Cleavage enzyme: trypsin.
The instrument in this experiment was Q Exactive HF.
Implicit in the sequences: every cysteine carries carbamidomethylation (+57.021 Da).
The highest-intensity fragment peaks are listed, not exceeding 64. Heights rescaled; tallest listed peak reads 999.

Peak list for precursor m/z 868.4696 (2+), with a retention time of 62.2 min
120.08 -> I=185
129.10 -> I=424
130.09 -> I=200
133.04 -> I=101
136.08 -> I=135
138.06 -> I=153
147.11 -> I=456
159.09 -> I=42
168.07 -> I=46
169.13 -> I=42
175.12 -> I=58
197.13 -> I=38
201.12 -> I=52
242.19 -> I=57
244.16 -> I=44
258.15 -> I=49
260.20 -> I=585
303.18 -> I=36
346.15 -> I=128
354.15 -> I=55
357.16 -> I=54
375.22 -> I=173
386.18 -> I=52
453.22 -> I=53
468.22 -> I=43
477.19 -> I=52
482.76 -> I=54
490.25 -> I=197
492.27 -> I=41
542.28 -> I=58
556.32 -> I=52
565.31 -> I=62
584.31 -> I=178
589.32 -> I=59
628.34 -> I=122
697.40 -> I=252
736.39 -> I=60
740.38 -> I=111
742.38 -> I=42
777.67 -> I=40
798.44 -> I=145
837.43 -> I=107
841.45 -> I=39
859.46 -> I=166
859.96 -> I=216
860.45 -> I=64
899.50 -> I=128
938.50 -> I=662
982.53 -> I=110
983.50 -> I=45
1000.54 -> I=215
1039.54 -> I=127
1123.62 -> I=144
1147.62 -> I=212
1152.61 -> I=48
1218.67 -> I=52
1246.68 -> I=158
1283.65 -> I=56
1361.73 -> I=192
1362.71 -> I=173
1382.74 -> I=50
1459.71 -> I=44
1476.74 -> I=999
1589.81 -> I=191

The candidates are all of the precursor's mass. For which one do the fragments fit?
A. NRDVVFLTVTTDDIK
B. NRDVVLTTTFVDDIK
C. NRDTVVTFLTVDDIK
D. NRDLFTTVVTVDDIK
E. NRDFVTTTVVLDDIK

Answer: B

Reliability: highly likely, 90%
Peak labels: imm F = 120.08, y1-H2O = 129.10, y1-NH3 = 130.09, y1 = 147.11, y2-H2O = 242.19, y2 = 260.20, y3 = 375.22, b3 = 386.18, b4-NH3 = 468.22, y4 = 490.25, a5 = 556.32, b10-H2O^2+ = 565.31, b5 = 584.31, y5 = 589.32, b6 = 697.40, y6 = 736.39, b7 = 798.44, y7 = 837.43, p-H2O^2+ = 859.46, p-NH3^2+ = 859.96, b8 = 899.50, y8 = 938.50, b9-H2O = 982.53, b9-NH3 = 983.50, b9 = 1000.54, y9 = 1039.54, b10 = 1147.62, y10 = 1152.61, b11 = 1246.68, b12 = 1361.73, b13-NH3 = 1459.71, b13 = 1476.74, b14 = 1589.81